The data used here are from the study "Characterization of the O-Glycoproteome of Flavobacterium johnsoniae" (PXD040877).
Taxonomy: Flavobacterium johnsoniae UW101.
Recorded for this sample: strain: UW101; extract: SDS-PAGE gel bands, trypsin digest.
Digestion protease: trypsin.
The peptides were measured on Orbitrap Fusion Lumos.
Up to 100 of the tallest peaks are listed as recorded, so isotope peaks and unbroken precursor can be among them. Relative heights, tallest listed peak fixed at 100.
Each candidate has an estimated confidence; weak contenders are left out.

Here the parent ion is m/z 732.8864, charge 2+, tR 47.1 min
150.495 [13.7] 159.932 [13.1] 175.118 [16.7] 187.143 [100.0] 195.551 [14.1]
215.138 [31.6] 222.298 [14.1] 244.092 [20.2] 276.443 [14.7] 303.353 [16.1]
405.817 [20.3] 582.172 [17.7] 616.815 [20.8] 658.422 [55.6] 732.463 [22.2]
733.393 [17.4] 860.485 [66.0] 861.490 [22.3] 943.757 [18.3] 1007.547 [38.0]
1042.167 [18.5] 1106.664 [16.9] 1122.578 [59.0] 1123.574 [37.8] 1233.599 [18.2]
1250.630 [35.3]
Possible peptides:
1. TIQDFSDSLGILR	high
Calculated monoisotopic mass: 1463.7620 Da
Mass error: -2.6 ppm
Intensity explained: 71%
Bonds covered: 6 of 12
Protein: D-lactate dehydrogenase (Cytochrome) (Fjoh_4811, A5FAF2)
Residues: 548-560
Species: Flavobacterium johnsoniae
Neutral mass: 1463.758 Da
Residues the ladder does not order: T1-I2, S6-D7, S8-L12
Peak annotations:
187.143,a2
860.485,y8
1122.578,y10
658.422,y6
1007.547,y9
1123.574,y10 13C
1250.630,y11
215.138,b2
861.490,y8 13C
616.815,y11-H2O^2
244.092,QD internal
1233.599,y11-NH3
175.118,y1